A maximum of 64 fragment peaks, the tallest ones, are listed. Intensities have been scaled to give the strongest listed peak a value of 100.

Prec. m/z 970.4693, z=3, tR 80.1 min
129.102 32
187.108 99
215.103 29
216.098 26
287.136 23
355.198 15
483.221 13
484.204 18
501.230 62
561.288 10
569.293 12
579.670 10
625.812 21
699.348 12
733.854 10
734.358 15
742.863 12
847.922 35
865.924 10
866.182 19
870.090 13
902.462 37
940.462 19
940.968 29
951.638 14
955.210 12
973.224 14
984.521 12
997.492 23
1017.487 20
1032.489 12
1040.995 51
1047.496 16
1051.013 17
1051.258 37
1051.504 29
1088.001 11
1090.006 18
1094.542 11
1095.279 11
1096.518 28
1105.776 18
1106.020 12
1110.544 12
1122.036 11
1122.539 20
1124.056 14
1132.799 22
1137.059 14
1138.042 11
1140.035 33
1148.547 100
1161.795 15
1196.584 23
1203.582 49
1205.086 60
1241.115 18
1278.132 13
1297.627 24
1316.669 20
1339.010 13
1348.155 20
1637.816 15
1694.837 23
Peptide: DVTNALSQSNGQGPSHLSVDGEERAIEV
P(correct): 90%
PTMs: none; Chemical formula: C119H193N37O48; Calculated mass: 2908.3799 Da; Error: +2.1 ppm; Backbone bonds with an ion: 13 of 27; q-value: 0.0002; Measured neutral mass: 2908.386 Da; Residues the ladder does not order: D1-V2, N4-A5, S7-Q8, G11-Q12, P14-H16, S18-V19, G21-V28
Peak labels:
ion	m/z
a2	187.108
b2	215.103
int. TN	216.098
int. TNA	287.136
b5-18	483.221
b5-17	484.204
b5	501.230
y16^2	847.922
y8	902.462
y18^2	940.462
y18^2 isotope	940.968
y19^2	997.492
y9	1017.487
y20-17^2	1032.489
y20^2	1040.995
y21-17^2	1096.518
y22-17^2	1140.035
y22^2	1148.547
y23-17^2	1196.584
y11	1203.582
y23^2	1205.086
y25^2	1297.627
y12	1316.669
y26^2	1348.155
y15	1637.816
y16	1694.837

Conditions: Protein cleavage by Asp-N. MS instrument: Orbitrap Exploris 480 | fragmentation: HCD.